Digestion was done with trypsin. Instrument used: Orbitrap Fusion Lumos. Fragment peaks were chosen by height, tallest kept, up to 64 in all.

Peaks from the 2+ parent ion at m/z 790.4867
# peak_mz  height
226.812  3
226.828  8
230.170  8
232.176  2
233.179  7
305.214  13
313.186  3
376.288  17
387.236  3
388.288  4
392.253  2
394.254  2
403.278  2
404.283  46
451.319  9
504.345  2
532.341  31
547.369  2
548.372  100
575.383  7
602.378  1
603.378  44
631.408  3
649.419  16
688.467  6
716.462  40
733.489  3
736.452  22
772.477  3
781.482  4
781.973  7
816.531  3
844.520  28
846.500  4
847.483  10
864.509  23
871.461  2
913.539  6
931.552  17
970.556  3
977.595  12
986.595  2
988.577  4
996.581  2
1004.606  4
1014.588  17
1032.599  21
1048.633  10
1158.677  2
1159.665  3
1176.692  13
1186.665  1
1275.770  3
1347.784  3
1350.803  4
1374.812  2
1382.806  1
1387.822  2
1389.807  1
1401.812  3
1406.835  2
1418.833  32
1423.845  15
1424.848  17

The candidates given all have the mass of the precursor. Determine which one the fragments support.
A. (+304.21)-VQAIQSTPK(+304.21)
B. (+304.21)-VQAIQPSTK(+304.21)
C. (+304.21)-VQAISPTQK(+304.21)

A fits best.

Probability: 99%
Assigned peaks:
  305.214 tag ion
  313.186 QAI internal
  376.288 a1
  404.283 b1
  451.319 y1
  504.345 a2
  532.341 b2
  548.372 y2
  575.383 a3
  603.378 b3
  631.408 y3-H2O
  649.419 y3
  688.467 a4
  716.462 b4
  736.452 y4
  781.482 p-H2O 2+
  781.973 p-NH3 2+
  816.531 a5
  844.520 b5
  846.500 y5-H2O
  847.483 y5-NH3
  864.509 y5
  913.539 b6-H2O
  931.552 b6
  977.595 y6
  1004.606 a7
  1014.588 b7-H2O
  1032.599 b7
  1048.633 y7
  1158.677 y8-H2O
  1159.665 y8-NH3
  1176.692 y8